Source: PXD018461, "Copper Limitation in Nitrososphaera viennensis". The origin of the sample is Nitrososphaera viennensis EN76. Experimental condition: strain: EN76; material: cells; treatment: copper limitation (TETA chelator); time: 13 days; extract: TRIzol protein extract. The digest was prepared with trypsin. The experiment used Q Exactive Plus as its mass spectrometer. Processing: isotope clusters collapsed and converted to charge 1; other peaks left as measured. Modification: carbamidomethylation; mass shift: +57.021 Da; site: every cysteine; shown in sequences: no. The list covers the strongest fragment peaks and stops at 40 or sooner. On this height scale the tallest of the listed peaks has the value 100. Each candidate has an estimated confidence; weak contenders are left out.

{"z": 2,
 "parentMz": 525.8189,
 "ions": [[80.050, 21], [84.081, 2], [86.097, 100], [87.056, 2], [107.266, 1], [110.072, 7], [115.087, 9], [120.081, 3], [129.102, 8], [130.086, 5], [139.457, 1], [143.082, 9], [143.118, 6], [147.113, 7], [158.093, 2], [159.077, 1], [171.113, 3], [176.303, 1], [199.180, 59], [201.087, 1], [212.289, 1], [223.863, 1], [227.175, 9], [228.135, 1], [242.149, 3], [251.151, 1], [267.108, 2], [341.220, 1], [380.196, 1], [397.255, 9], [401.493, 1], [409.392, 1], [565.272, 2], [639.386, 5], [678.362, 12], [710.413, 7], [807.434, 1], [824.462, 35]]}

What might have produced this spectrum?
LINALEHLK
Probability: 99%

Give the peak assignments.
84.081 = Imm-K-NH3; 86.097 = Imm-L/I; 87.056 = Imm-N; 110.072 = Imm-H; 129.102 = y1-H2O; 130.086 = y1-NH3; 147.113 = y1; 199.180 = a2; 227.175 = b2; 228.135 = int. IN; 251.151 = int. HL; 267.108 = int. EH; 341.220 = b3; 380.196 = int. LEH; 397.255 = y3; 639.386 = y5; 710.413 = y6; 807.434 = y7-NH3; 824.462 = y7